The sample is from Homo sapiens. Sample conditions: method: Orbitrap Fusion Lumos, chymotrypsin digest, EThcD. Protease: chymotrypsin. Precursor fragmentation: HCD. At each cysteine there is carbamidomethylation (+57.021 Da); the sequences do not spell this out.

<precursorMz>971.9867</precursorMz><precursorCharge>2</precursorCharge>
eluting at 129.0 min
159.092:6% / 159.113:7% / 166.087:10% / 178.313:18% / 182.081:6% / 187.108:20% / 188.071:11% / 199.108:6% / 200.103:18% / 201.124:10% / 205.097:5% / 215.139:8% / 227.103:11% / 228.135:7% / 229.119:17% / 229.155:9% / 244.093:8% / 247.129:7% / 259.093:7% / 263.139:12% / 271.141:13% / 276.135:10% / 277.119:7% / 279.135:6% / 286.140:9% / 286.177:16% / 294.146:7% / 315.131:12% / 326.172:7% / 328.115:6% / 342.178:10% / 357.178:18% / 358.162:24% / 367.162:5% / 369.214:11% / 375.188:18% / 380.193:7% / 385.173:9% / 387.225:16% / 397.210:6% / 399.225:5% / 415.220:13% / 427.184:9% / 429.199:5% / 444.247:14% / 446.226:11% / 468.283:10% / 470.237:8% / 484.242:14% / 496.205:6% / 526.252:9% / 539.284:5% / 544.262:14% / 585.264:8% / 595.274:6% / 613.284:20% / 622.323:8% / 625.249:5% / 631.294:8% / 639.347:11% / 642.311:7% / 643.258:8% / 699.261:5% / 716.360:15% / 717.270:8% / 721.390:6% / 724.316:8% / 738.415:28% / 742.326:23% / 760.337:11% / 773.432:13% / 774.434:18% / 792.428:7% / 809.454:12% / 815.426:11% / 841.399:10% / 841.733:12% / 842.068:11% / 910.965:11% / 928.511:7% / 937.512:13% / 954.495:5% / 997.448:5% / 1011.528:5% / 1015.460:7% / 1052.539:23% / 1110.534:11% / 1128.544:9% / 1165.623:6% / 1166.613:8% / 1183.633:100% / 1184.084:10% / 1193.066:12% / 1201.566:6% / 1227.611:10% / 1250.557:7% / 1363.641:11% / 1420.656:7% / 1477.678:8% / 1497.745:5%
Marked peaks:
y_2 +DL: 247.129
y_3 +Q: 375.188
y_4 +A: 446.226
y_7 +GNV: 716.360
y_8 +V: 815.426
y_9 +L: 928.511
y_12 +PGT: 1183.633
b_2 +SV: 187.108
b_3 +V: 286.177
b_4 +E: 415.220
b_5 +E: 544.262
b_6 +S: 631.294
b_7 +E: 760.337
b_10 +PGT: 1015.460
b_11 +L: 1128.544
b_12 +V: 1227.611
b_15 +GNV: 1497.745
y_2-H2O: 229.119
y_3-H2O: 357.178
y_3-NH3: 358.162
y_4-NH3: 429.199
y_6-NH3: 642.311
y_12-H2O: 1165.623
y_12-NH3: 1166.613
b_4-H2O: 397.210
b_5-H2O: 526.252
b_6-H2O: 613.284
b_7-H2O: 742.326
b_10-H2O: 997.448
b_11-H2O: 1110.534
a_2: 159.113
a_4: 387.225
internal EP-CO: 199.108
internal AQ: 200.103
internal TL: 215.139
internal EP: 227.103
internal QD: 244.093
internal EE: 259.093
internal VGN: 271.141
internal AQD: 315.131
internal GNVA: 342.178
internal PGTL: 369.214
internal EPGT: 385.173
internal PGTLV: 468.283
Shortlist:
- SVVEESEPGTLVGNVAQDL (very high)
PTMs: none
Molecular formula: C82H135N21O33
Error: +2.9 ppm
Cleavages seen: 12 of 18
Stretches of unproven order: S1-V2, P8-T10, G13-V15, D18-L19